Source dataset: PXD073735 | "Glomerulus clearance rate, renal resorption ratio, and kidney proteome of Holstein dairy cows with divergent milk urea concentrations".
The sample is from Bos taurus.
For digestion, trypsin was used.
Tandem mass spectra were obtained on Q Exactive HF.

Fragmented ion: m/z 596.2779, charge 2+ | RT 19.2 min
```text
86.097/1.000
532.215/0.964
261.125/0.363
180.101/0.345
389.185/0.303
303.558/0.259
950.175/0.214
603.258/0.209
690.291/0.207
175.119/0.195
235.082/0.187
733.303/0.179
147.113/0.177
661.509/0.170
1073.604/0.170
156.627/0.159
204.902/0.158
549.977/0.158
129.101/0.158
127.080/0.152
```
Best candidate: IM[+15.9949]QLSAPHC[+47.9847]K
P(correct): 85%
PTMs: oxidation on M2 and trioxidation on C9 | Formula: C48H82N14O17S2 | Precursor error: -0.9 ppm | Explained intensity: 59% | Backbone bonds with an ion: 6 of 9 | From protein: 2-aminomuconic semialdehyde dehydrogenase (ALDH8A1, Q0P5F9) | Protein positions: 239-248 | Taxon: Bos taurus | Neutral mass: 1190.541 Da | Order not fixed by the main ion series: I1-M2, P7-C9
Annotated peaks:
m/z 86.097: imm. L/I
m/z 532.215: y4
m/z 261.125: b2
m/z 389.185: b3
m/z 603.258: y5
m/z 690.291: y6
m/z 147.113: y1
m/z 129.101: y1-H2O